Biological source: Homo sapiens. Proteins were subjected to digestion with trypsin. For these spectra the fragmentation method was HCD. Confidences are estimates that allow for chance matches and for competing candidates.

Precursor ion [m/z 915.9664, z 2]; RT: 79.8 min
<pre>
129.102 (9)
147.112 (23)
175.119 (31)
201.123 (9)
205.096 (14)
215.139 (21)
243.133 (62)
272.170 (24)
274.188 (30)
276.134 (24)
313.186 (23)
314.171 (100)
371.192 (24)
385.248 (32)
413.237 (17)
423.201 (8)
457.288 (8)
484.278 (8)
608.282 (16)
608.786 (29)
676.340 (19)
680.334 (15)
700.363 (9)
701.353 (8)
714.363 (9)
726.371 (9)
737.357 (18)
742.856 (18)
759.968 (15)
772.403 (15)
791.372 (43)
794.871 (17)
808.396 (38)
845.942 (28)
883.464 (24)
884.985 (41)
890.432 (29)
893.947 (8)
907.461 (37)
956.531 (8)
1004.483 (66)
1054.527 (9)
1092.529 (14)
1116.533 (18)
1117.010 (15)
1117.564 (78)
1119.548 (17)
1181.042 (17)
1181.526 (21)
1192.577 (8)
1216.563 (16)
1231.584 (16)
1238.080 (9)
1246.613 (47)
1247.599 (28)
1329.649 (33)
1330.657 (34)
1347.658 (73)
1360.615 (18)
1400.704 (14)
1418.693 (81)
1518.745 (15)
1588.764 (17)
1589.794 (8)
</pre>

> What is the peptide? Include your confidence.
1. IEAVATELNVDC[Carbamidomethyl]EIVR 99%

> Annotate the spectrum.
175.119: y1 | 274.188: y2 | 676.340: y5 | 791.372: y6 | 890.432: y7 | 1004.483: y8 | 1117.564: y9 | 1246.613: y10 | 1347.658: y11 | 1418.693: y12 | 243.133: b2 | 314.171: b3 | 413.237: b4 | 484.278: b5 | 714.363: b7 | 1329.649: y11-H2O | 1400.704: y12-H2O | 215.139: a2 | 907.461: precursor-NH3²⁺ | 371.192: internal EAVA | 1330.657: y11-H2O+i

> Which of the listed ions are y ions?
y1, y2, y5, y6, y7, y8, y9, y10, y11 and y12.

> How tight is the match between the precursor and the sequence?
That is an error of -0.6 ppm, since the calculated m/z is 915.9669.

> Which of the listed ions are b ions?
b2, b3, b4, b5 and b7.

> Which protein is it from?
Highly divergent homeobox (HDX, Q7Z353), residues 469 to 484.